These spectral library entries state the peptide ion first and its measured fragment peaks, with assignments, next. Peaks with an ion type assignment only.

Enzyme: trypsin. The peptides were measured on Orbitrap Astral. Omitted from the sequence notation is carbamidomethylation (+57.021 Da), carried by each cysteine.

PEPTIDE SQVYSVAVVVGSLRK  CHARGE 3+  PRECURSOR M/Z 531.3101
BEGIN PEAKS
129.102/11.4 y1-H2O
136.076/88.4 imm Y
171.113/16.2 int. VA
199.071/15.2 b2-NH3
216.097/100.0 b2
235.144/13.5 int. VY-CO
258.145/12.4 int. SVA
263.139/15.2 int. VY
315.165/12.5 b3
357.213/13.0 int. SVAV
503.329/11.0 y4
557.849/14.3 y11^2
560.351/78.9 y5
639.382/12.3 y12^2
659.419/58.3 y6
758.487/45.2 y7
857.555/27.4 y8
928.593/27.7 y9
1114.696/10.7 y11
1115.698/10.8 y11 isotope
END PEAKS
Match confidence: 99%